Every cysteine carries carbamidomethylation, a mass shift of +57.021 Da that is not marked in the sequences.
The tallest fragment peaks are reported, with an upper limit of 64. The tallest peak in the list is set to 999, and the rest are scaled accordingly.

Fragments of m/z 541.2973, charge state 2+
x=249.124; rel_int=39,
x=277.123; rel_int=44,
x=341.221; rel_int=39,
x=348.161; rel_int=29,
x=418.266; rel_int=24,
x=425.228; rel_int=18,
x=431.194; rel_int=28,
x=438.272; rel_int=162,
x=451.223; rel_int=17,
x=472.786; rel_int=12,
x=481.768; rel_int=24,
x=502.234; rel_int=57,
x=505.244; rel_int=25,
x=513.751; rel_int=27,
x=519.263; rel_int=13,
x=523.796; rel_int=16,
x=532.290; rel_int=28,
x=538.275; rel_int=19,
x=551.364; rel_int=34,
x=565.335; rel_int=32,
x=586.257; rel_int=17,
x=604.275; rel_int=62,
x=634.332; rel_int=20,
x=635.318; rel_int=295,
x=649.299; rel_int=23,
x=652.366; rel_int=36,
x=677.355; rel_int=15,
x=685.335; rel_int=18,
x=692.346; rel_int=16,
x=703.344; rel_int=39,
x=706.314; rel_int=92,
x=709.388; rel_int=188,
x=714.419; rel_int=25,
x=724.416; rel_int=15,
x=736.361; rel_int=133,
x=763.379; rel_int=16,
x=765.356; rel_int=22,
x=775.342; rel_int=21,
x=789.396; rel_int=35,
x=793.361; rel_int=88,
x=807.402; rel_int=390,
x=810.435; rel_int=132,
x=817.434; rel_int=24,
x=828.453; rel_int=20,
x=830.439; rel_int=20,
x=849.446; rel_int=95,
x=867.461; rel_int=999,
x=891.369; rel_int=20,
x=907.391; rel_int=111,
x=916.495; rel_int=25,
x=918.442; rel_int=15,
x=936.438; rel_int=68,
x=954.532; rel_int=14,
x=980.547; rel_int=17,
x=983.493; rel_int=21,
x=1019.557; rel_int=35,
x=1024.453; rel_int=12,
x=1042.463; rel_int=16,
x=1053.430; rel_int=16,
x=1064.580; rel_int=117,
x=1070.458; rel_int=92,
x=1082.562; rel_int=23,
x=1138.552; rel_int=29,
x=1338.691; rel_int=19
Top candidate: TLGTGSFATVK
Assignment confidence: secure, 99%
Other possibilities: none
Modifications: none; Molecular formula: C48H80N12O16; Calculated monoisotopic mass: 1080.5815 Da; Precursor error: -1.4 ppm; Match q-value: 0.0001; Source protein: CAMK/CAMK1 protein kinase (AM587_10013015, W2J829); Taxon: Phytophthora nicotianae; Observed mass: 1080.580 Da; Residues whose order the peaks leave open: A8-K11
Annotated peaks: y4 (418.266) | y9-18^2 (425.228) | y10-18^2 (481.768) | prec-18^2 (532.290) | y5 (565.335) | y6 (652.366) | y7 (709.388) | y8 (810.435) | y9-18 (849.446) | y9 (867.461) | y10 (980.547)
Probably mixed in: REDTFGSNYIPPPK (3+, m/z 540.94): y3 (341.221) | y4 (438.272) | b6 (706.314) | y6 (714.419) | b8 (907.391) | b9 (1070.458)

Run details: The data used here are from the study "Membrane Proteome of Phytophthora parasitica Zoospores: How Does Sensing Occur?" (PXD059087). The sample derives from Phytophthora nicotianae. Sample conditions: material: zoospore flagella membrane fraction; time: zoospore stage; medium: V8 liquid medium, then 2% water agar for 7 days, zoospores released in water; extract: membrane-enriched (Mem-PER), SDS-PAGE gel band in-gel tryptic digest. Enzyme: trypsin. The mass spectrometer used for acquisition was timsTOF Pro.